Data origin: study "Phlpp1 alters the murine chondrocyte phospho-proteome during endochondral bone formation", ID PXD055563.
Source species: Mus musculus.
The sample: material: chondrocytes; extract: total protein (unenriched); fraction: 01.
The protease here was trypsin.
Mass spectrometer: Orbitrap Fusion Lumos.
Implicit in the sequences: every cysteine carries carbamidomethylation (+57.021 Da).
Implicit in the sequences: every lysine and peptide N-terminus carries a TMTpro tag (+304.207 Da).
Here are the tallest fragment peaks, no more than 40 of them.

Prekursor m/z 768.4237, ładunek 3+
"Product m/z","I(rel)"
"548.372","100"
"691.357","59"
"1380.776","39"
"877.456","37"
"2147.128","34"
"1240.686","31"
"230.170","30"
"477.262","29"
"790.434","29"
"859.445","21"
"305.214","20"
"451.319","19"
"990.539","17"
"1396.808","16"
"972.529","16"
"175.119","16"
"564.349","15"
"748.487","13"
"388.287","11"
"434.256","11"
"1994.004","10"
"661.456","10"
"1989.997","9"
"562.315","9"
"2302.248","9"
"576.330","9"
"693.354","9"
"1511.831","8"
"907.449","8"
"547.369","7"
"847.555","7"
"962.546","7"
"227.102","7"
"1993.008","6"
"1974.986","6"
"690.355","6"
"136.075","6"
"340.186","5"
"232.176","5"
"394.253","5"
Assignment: EQMVDSSKPELLYR - confident, 99%
Modified residues: only the fixed ones
Elemental formula: C89[13C]14H169N21[15N]4O31S
Cleavages seen: 7 of 13
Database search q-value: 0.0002
From protein: Alpha-1,3-mannosyl-glycoprotein 2-beta-N-acetylglucosaminyltransferase (Mgat1, P27808)
Position in protein: 249-262
Species: Mus musculus
Measured neutral mass: 2302.249 Da
Order taken from the database: S6-E10, L11-Y13
Fragment assignments: imm(Y) = 136.075; y1 = 175.119; cleaved tag = 305.214; b1 = 434.256; b2 = 562.315; y4 = 564.349; b3 = 693.354; b5 = 907.449; y9 = 1396.808; y10 = 1511.831